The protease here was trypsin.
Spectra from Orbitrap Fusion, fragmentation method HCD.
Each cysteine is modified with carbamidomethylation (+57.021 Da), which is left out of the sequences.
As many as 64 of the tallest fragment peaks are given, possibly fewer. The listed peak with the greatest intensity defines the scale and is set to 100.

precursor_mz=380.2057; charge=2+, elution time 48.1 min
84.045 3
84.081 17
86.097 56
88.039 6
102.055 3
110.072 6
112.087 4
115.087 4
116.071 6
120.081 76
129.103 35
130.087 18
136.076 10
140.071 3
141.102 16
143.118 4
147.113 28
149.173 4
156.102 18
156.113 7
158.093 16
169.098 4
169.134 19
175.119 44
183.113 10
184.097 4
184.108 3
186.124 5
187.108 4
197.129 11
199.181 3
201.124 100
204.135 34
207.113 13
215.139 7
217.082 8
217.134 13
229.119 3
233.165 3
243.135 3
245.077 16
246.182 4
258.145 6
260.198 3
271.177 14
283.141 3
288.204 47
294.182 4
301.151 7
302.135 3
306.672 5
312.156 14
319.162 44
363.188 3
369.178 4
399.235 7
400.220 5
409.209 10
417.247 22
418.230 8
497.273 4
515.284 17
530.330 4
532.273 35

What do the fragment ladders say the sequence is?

The uncharged mass of the precursor at m/z 380.2057 (2+) is 758.397 Da.

For the y series, read from the C-terminus and start from water plus a proton (19.018):
y1 147.113: +128.095 = K
y2 204.135: +57.022 = G
y3 319.162: +115.027 = maybe D
y4 418.230: +99.068 = V
y5 515.284: +97.054 = P
Delta mass, final y ion to intact peptide (MH+): 244.12 = possibly F + P, or L/I + M (order not shown)

That gives <gap 244.12>PV<gap 115.027>GK; these steps do not settle the rest.

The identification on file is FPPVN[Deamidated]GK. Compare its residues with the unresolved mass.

Gap 244.12 -> FP (244.121)
Gap 115.027 -> N[Deamidated] (115.027)
The peptide's calculated mass is 758.396 Da.

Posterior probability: 99%
Labelled peaks: 147.113 is y1; 204.135 is y2; 319.162 is y3; 418.230 is y4; 515.284 is y5; 258.145 is y5++; 306.672 is y6++; 129.103 is y1-H2O; 130.087 is y1-NH3; 186.124 is y2-H2O; 187.108 is y2-NH3; 301.151 is y3-H2O; 302.135 is y3-NH3; 400.220 is y4-H2O; 217.134 is a2; 294.182 is internal PPV; 312.156 is internal PVN[Deamidated]; 369.178 is internal PVN[Deamidated]G; 409.209 is internal PPVN[Deamidated]; 84.081 is immonium K-NH3; 120.081 is immonium F